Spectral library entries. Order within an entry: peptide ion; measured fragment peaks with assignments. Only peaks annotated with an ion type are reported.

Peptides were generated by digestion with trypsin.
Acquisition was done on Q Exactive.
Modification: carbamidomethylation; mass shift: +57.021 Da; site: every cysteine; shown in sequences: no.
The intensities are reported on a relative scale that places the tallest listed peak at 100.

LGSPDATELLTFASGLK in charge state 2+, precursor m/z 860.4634
213.086 = 2.8 = int(PD)
284.124 = 5.8 = int(PDA)
317.216 = 1.3 = y3
385.173 = 1.5 = int(PDAT)
404.248 = 2.7 = y4
475.285 = 2.7 = y5
523.252 = 2.2 = b6-H2O
622.358 = 11.6 = y6
723.400 = 52.1 = y7
731.894 = 18.9 = y14++
836.484 = 47.5 = y8
949.572 = 84.2 = y9
1078.616 = 74.4 = y10
1179.657 = 100.0 = y11
1365.717 = 52.1 = y13
1462.763 = 27.8 = y14
Certainty: 99%